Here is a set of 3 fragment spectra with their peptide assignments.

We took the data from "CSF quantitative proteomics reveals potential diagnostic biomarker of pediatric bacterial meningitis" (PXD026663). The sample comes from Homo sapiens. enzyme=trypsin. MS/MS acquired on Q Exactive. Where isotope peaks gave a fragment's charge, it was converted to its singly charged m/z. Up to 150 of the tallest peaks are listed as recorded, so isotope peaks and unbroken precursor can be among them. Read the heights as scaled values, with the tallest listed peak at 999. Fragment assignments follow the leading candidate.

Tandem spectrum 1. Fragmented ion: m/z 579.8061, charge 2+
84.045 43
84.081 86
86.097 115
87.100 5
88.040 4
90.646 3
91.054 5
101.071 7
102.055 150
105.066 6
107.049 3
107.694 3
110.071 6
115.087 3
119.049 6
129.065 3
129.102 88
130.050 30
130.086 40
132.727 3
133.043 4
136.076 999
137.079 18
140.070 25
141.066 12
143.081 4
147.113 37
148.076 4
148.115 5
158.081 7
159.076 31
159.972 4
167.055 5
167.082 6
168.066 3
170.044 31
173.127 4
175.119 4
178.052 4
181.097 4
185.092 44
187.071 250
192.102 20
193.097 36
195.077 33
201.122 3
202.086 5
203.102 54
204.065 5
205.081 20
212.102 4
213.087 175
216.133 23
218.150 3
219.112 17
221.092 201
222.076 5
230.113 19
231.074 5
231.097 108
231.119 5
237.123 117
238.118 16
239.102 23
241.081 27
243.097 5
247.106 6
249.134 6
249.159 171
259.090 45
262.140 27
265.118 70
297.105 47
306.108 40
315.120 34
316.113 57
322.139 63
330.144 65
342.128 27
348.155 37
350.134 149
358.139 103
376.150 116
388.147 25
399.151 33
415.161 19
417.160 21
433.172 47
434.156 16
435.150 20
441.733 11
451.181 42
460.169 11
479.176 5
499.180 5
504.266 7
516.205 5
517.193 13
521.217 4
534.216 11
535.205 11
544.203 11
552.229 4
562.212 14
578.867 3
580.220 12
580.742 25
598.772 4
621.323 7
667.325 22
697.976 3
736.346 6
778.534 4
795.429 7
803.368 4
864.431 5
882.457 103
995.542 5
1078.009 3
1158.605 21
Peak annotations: 147.113: y1 +K; 262.140: y2 +D; 504.266: y4 +EL; 667.325: y5 +Y; 795.429: y6 +K; 882.457: y7 +S; 441.733: y7++; 995.542: y8 +I; 129.102: y1-H2O; 130.086: y1-NH3; 249.159: a2; 1158.605: parent; 84.045: immonium E-H2O; 84.081: immonium K-NH3; 86.097: immonium L/I; 88.040: immonium D; 102.055: immonium E; 136.076: immonium Y; 87.100: immonium L/I isotope; 137.079: immonium Y isotope; 148.115: y1 isotope
Plausible peptides:
1) YISKYELDK [0.98]
Modifications: none

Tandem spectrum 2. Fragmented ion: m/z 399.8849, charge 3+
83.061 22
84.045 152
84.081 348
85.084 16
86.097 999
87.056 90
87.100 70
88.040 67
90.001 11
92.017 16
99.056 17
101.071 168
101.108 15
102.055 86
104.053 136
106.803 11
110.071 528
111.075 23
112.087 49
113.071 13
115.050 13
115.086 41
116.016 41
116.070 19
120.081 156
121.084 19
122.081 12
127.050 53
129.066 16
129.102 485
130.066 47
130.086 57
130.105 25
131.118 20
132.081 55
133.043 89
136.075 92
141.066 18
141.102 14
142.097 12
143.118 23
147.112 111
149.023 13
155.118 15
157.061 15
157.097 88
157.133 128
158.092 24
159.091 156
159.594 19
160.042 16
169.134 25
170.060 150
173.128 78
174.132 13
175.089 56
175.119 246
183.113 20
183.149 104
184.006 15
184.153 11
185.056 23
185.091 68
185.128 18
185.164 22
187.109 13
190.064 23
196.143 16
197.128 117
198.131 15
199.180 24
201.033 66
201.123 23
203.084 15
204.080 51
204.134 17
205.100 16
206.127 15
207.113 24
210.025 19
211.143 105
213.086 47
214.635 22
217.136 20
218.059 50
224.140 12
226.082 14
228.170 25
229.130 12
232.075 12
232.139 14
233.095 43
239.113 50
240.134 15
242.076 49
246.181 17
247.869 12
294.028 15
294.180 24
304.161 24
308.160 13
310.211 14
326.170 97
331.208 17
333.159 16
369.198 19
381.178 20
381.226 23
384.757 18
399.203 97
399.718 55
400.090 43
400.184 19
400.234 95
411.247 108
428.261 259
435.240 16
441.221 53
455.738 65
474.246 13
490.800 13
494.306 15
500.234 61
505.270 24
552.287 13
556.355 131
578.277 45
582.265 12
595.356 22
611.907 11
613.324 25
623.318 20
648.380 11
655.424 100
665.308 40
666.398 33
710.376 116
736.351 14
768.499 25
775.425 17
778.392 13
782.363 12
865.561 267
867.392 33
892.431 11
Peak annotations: 175.119: y1 +R; 232.139: y2 +G; 331.208: y3 +V; 428.261: y4 +P; 214.635: y4++; 556.355: y5 +K; 655.424: y6 +V; 384.757: y7++ +L; 865.561: y8 +P; 490.800: y9++ +D; 218.059: b2 +GC(+57.02); 158.092: y1-NH3; 190.064: a2; 310.211: internal PLV; 326.170: internal DPL; 84.081: immonium K-NH3; 86.097: immonium L/I; 88.040: immonium D; 101.108: immonium K; 112.087: immonium R-NH3; 133.043: immonium C(cam); 85.084: immonium K-NH3 isotope; 87.100: immonium L/I isotope
Plausible peptides:
1) GC(+57.02)DPLVKPVGR [0.99]
Modifications: carbamidomethylation on C2

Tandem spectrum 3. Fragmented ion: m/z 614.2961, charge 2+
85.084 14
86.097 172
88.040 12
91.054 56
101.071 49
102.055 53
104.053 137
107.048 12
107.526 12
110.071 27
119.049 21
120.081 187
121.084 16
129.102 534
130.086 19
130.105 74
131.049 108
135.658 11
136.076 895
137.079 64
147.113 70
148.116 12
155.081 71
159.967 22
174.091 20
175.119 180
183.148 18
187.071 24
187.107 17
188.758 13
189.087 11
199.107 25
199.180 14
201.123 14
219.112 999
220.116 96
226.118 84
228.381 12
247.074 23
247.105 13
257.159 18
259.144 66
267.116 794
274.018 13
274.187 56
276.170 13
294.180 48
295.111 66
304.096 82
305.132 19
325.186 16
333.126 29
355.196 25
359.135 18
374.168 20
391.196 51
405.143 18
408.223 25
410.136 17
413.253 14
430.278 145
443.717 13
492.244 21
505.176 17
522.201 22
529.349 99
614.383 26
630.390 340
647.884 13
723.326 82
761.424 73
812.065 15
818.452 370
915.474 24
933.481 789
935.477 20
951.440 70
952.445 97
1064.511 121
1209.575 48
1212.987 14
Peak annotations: 175.119: y1 +R; 274.187: y2 +V; 430.278: y4 +GV; 529.349: y5 +V; 630.390: y6 +T; 761.424: y7 +M; 818.452: y8 +G; 933.481: y9 +D; 1064.511: y10 +M; 295.111: b2 +YM; 410.136: b3 +D; 257.159: y2-NH3; 413.253: y4-NH3; 915.474: y9-H2O; 267.116: a2; 201.123: internal TV; 247.074: internal MD; 304.096: internal MDG; 405.143: internal DGMT; 88.040: immonium D; 104.053: immonium M; 136.076: immonium Y; 137.079: immonium Y isotope
Plausible peptides:
1) YMDGMTVGVVR [0.99]
Modifications: none